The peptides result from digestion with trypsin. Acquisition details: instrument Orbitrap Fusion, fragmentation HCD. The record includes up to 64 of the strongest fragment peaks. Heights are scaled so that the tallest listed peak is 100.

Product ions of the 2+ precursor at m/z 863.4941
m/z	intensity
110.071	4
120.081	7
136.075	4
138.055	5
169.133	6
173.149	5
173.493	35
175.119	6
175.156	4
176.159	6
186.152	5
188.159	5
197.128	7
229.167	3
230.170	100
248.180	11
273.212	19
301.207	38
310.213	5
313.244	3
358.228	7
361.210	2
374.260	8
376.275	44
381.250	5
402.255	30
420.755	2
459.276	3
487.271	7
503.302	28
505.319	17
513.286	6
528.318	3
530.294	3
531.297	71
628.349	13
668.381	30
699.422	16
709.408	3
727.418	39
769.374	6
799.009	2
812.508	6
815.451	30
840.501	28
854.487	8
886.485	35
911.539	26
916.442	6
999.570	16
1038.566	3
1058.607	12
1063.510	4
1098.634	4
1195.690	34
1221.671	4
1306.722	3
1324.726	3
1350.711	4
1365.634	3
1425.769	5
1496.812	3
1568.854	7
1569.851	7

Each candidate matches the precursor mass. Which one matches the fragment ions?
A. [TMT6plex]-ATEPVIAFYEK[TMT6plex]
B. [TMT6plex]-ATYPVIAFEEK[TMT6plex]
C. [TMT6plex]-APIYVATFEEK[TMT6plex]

The answer is A. Tally of matched b and y ions: 20 for A, 8 for B and 6 for C.

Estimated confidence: 0.99
Peak labels: cleaved tag 230.170 | b3 531.297 | y1 376.275 | b5 727.418 | b1 301.207 | y5 886.485 | y8 1195.690 | b2 402.255 | y4 815.451 | y3 668.381 | b6 840.501 | a3 503.302 | b7 911.539 | a1 273.212 | y2 505.319 | a5 699.422 | y6 999.570 | b4 628.349 | b8 1058.607 | a2 374.260 | parent-H2O 2+ 854.487 | internal PV 197.128 | F immonium 120.081 | a6 812.508 | internal PV-CO 169.133 | b3-H2O 513.286 | internal PVI 310.213 | internal PVIA 381.250 | y10 1425.769 | b10 1350.711 | Y immonium 136.075 | y7 1098.634 | b9 1221.671 | internal PVIAF 528.318 | y9-H2O 1306.722 | y9 1324.726 | b5-H2O 709.408